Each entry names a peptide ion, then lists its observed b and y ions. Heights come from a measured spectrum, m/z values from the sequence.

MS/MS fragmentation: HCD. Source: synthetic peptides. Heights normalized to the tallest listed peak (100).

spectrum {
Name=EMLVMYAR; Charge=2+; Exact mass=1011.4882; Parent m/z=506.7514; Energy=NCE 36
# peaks
175.119/30 <y1>|246.156/10 <y2>|261.090/27 <b2>|374.174/5 <b3>|409.219/30 <y3>|
540.260/100 <y4>|639.328/71 <y5>|752.412/47 <y6>|883.453/3 <y7>
}

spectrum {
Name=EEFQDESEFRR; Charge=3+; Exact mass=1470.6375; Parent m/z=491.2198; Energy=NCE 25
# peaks
175.119/2 <y1>|239.648/4 <y3^2>|259.092/7 <b2>|304.169/1 <y4^2>|347.685/10 <y5^2>|
412.206/28 <y6^2>|469.720/100 <y7^2>|478.288/1 <y3>|533.749/80 <y8^2>|607.283/96 <y9^2>|
671.805/7 <y10^2>
}

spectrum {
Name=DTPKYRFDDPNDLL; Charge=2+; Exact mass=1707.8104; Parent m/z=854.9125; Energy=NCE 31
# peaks
217.082/16 <b2>|245.186/10 <y2>|442.230/4 <b4>|512.248/3 <b8^2>|569.762/15 <b9^2>|
571.309/33 <y5>|605.293/3 <b5>|675.310/20 <b11^2>|686.336/6 <y6>|732.823/100 <b12^2>|
746.875/25 <y12^2>|761.394/4 <b6>|789.365/15 <b13^2>|797.399/4 <y13^2>|1023.489/25 <b8>|
1104.532/7 <y9>|1138.516/57 <b9>|1267.595/12 <y10>|1349.612/7 <b11>|1395.690/5 <y11>|
1464.639/14 <b12>|1492.743/8 <y12>
}

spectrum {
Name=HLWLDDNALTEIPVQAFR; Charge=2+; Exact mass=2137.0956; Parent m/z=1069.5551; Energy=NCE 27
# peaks
175.119/13 <y1>|251.150/80 <b2>|437.230/27 <b3>|521.283/13 <y4>|550.314/20 <b4>|
665.341/20 <b5>|717.404/100 <y6>|780.367/20 <b6>|830.488/20 <y7>|894.410/7 <b7>|
944.484/7 <y16^2>|959.531/13 <y8>|965.448/13 <b8>|1060.579/87 <y9>|1078.532/20 <b9>|
1173.663/20 <y10>|1179.579/7 <b10>|1244.700/13 <y11>|1308.622/13 <b11>|1358.743/20 <y12>|
1421.706/47 <b12>|1473.770/13 <y13>|1588.797/27 <y14>|1701.881/20 <y15>|1887.960/53 <y16>
}

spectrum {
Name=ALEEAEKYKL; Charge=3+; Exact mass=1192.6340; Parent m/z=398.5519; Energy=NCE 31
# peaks
132.102/66 <y1>|185.128/51 <b2>|260.197/92 <y2>|376.221/31 <y6^2>|423.260/56 <y3>|
440.742/16 <y7^2>|443.214/13 <b4>|505.264/27 <y8^2>|551.355/100 <y4>|561.806/10 <y9^2>|
680.398/57 <y5>|751.435/100 <y6>|880.477/70 <y7>|1009.520/33 <y8>
}

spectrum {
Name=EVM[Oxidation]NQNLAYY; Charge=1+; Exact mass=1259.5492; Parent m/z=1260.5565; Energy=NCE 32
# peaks
229.118/32 <b2>|345.145/13 <y2>|376.154/100 <b3>|490.197/71 <b4>|618.255/97 <b5>|
732.298/52 <b6>|845.382/52 <b7>|916.419/23 <b8>
}

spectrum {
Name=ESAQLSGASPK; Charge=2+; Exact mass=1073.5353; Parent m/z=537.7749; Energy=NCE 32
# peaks
147.113/4 <y1>|217.082/10 <b2>|244.166/46 <y2>|273.648/2 <y6^2>|288.119/2 <b3>|
331.198/22 <y3>|394.219/3 <y8^2>|402.235/4 <y4>|416.178/4 <b4>|459.256/31 <y5>|
529.262/2 <b5>|546.288/100 <y6>|659.372/67 <y7>|787.431/16 <y8>|858.468/14 <y9>|
945.500/3 <y10>
}

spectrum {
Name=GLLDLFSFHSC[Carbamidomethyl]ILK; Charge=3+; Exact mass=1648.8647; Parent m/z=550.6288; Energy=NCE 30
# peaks
147.113/31 <y1>|171.113/45 <b2>|187.144/4 <y3^2>|260.197/19 <y2>|284.197/4 <b3>|
379.205/9 <y6^2>|399.224/4 <b4>|452.739/5 <y7^2>|496.255/27 <y8^2>|533.312/10 <y4>|
569.789/56 <y9^2>|620.344/29 <y5>|626.331/60 <y10^2>|683.845/90 <y11^2>|740.387/100 <y12^2>|
757.403/37 <y6>|904.471/23 <y7>|991.503/43 <y8>|1138.571/20 <y9>|1251.655/4 <y10>
}

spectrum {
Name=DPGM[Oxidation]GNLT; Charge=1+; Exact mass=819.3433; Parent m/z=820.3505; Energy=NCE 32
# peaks
213.087/35 <b2>|233.150/9 <y2>|270.108/95 <b3>|404.214/7 <y4>|417.144/89 <b4>|
474.165/50 <b5>|588.208/100 <b6>|701.292/98 <b7>|705.324/23 <y7>
}

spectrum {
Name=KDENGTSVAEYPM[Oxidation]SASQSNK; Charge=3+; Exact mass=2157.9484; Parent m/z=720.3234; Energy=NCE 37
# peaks
147.113/11 <y1>|244.129/13 <b2>|261.156/16 <y2>|348.188/27 <y3>|373.172/5 <b3>|
451.714/18 <b9^2>|476.246/9 <y4>|483.221/100 <y9^2>|487.215/5 <b4>|544.236/4 <b5>|
563.278/40 <y5>|564.753/5 <y10^2>|634.315/22 <y6>|645.284/13 <b6>|646.294/4 <b12^2>|
721.348/78 <y7>|732.316/31 <b7>|831.384/44 <b8>|868.383/35 <y8>|902.421/73 <b9>|
965.436/84 <y9>|1031.464/60 <b10>|1128.499/5 <y10>|1194.527/16 <b11>
}

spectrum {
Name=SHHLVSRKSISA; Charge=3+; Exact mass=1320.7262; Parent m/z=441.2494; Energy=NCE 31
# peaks
177.087/46 <y2>|225.098/100 <b2>|362.157/19 <b3>|424.253/5 <y8^2>|473.272/8 <b8^2>|
475.241/8 <b4>|480.795/14 <y9^2>|505.298/7 <y5>|516.789/14 <b9^2>|549.325/98 <y10^2>|
573.331/11 <b10^2>|616.847/5 <b11^2>|748.431/8 <y7>|847.500/25 <y8>|960.584/9 <y9>
}

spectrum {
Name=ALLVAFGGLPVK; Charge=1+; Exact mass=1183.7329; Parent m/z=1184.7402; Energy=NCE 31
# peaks
147.113/24 <y1>|185.128/22 <b2>|298.213/53 <b3>|343.234/100 <y3>|397.281/35 <b4>|
456.318/25 <y4>|468.318/30 <b5>|570.361/38 <y6>|615.386/15 <b6>|717.429/21 <y7>|
729.429/40 <b8>|788.466/21 <y8>|842.513/18 <b9>
}

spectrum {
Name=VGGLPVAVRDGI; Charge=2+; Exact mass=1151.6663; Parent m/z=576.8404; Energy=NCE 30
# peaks
157.097/3 <b2>|214.119/34 <b3>|327.203/9 <b4>|413.743/42 <y8^2>|424.255/1 <b5>|
460.251/3 <y4>|470.285/1 <y9^2>|523.324/2 <b6>|559.320/4 <y5>|630.357/16 <y6>|
729.425/6 <y7>|826.478/100 <y8>|996.584/2 <y10>|1053.605/4 <y11>
}